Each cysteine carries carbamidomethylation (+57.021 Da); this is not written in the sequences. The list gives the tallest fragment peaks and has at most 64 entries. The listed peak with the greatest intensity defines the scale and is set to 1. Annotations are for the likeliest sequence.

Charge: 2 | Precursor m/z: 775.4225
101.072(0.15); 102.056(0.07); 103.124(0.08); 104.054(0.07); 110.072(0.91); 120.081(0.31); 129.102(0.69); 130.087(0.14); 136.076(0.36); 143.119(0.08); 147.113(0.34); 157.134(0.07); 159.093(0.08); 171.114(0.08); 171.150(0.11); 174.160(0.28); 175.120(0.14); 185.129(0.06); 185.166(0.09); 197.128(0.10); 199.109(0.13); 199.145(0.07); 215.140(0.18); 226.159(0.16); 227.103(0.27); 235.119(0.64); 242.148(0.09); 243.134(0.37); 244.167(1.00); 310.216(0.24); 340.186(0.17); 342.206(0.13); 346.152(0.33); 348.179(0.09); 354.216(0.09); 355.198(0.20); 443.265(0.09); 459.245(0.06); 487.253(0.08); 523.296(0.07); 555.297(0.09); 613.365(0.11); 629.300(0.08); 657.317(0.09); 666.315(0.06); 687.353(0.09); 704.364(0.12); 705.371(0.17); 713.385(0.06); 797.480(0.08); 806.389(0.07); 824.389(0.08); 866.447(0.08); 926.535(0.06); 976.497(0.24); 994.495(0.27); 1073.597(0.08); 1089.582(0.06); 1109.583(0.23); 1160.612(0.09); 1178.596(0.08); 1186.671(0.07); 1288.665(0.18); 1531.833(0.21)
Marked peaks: 101.072 immonium Q, 102.056 immonium E, 110.072 immonium H, 120.081 immonium F, 129.102 y(1)-18, 130.087 y(1)-17, 143.119 internal-LG-28, 147.113 y(1), 157.134 internal-AL-28, 171.114 internal-LG, 185.129 internal-AL, 199.109 internal-PE-28, 215.140 internal-EL-28, 227.103 internal-PE, 235.119 b(2), 242.148 internal-ALG, 243.134 internal-EL, 244.167 y(2), 340.186 internal-PEL, 346.152 b(3)-18, 355.198 y(3)-17, 443.265 y(4), 487.253 internal-PELF, 613.365 y(6), 797.480 y(8), 806.389 b(7)-18, 824.389 b(7), 926.535 y(9), 976.497 b(9)-18, 994.495 b(9), 1073.597 y(10), 1089.582 b(10)-18, 1160.612 b(11)-18, 1186.671 y(11), 1288.665 b(12)-18
Candidate: HPELFEALGIAQPK
How sure: 0.99
Competing matches: none in contention
PTMs: none; Formula: C72H112N18O20; Calculated monoisotopic mass: 1548.8300 Da; Precursor error: +0.3 ppm; Explained intensity: 69%; Cleavages seen: 11 of 13; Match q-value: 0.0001; Organism: Rattus norvegicus; Neutral mass: 1548.830 Da

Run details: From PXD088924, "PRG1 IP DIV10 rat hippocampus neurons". Sample: Rattus norvegicus. Endogenous PRG1 (PLPPR4) was immunoprecipitated from primary rat hippocampal neurons at 10 days in vitro to find co-purifying proteins. Four acquisitions compare anti-PRG1 with mouse IgG isotype control immunoprecipitations, each with and without added CaCl2. Sample details: material: primary hippocampal neurons, immunoprecipitate; time: 10 days in vitro. Digestion protease: trypsin. Mass spectrometer: Q Exactive HF-X. Note that fragments of known charge are reported as if singly charged.